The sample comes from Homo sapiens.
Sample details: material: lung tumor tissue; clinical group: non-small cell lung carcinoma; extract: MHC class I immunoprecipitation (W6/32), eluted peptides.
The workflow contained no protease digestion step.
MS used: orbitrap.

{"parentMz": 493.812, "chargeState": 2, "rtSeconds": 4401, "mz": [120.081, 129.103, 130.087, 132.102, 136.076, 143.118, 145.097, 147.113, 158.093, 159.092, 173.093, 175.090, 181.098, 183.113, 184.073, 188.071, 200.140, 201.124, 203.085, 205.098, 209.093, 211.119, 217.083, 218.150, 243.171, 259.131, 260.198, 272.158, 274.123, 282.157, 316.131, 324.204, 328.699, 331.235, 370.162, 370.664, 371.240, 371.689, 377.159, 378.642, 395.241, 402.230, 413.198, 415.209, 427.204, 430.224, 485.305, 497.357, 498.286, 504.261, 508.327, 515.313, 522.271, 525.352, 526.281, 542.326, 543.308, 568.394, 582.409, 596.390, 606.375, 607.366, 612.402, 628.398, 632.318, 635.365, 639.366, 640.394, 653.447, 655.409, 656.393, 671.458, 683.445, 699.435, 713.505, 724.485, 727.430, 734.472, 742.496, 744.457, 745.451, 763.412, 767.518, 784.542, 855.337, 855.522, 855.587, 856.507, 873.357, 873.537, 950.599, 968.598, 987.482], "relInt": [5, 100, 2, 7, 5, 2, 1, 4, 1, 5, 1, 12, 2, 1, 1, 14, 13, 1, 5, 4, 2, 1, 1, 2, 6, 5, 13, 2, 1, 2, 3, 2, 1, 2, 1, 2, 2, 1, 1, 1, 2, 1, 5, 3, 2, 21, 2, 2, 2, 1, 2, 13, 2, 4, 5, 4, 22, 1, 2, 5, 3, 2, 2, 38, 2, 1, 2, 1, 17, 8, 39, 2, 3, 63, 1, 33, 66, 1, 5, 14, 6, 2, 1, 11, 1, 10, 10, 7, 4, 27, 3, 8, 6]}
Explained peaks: 132.102: y1; 175.090: a2; 203.085: b2; 243.171: y2-NH3; 260.198: y2; 272.158: b5++; 274.123: b3; 328.699: b6++; 331.235: y3; 402.230: a4; 413.198: b4-NH3; 430.224: b4; 485.305: prec-NH3++; 515.313: a5; 526.281: b5-NH3; 543.308: b5; 628.398: a6; 639.366: b6-NH3; 656.393: b6; 699.435: a7; 713.505: y6; 727.430: b7; 767.518: y7-NH3; 784.542: y7; 855.522: b8; 855.587: y8
Hits:
* MAARIIAKL | secure
PTMs: none
Intensity explained: 49%
Cleavages seen: 8 of 8
Neutral mass: 985.609 Da
Residues the ladder does not order: none